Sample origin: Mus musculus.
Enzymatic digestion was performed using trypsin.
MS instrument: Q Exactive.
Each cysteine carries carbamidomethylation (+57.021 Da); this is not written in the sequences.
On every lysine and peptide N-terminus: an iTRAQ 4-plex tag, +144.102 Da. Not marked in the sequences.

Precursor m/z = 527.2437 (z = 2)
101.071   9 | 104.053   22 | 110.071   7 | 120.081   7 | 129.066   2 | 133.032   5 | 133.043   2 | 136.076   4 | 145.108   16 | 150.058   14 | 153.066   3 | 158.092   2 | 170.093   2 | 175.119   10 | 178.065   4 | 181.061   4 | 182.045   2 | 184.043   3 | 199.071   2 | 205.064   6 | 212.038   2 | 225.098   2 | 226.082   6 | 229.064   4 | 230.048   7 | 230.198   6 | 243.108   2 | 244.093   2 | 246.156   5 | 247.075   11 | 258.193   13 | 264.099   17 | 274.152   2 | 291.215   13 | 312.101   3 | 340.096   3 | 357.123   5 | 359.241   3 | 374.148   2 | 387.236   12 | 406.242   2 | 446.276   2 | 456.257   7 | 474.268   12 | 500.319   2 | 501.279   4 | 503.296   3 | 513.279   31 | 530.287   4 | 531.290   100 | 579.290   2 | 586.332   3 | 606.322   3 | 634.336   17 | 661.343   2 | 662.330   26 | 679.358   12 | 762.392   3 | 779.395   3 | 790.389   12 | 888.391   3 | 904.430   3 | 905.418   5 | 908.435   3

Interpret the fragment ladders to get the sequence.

Precursor m/z 527.2437 at 2+ works out to 1052.473 Da neutral mass.

Reading the b ions from the N-terminus, with a proton (1.007) as the start:
b1 258.193: +257.186 = L/I with the terminal +144.10
b2 387.236: +129.043 = E
b3 474.268: +87.032 = S
b4 531.290: +57.022 = G
b5 662.330: +131.040 = M
b6 790.389: +128.059 = Q
b7 904.430: +114.041 = N
Mass difference, last b ion to MH+ minus H2O: 131.04 = M

The matching sequence is LESGMQNM, which has a calculated mass of 1052.475 Da. Caveat: nothing in these steps tells L from I.

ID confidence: very high
Assigned peaks:
* 101.071 = immonium Q
* 104.053 = immonium M
* 145.108 = whole tag
* 150.058 = y1
* 230.198 = a1
* 243.108 = int(QN)
* 247.075 = y2-NH3
* 258.193 = b1
* 264.099 = y2
* 359.241 = a2
* 374.148 = y3-H2O
* 387.236 = b2
* 446.276 = a3
* 456.257 = b3-H2O
* 474.268 = b3
* 503.296 = a4
* 513.279 = b4-H2O
* 531.290 = b4
* 634.336 = a5
* 662.330 = b5
* 762.392 = a6
* 790.389 = b6
* 904.430 = b7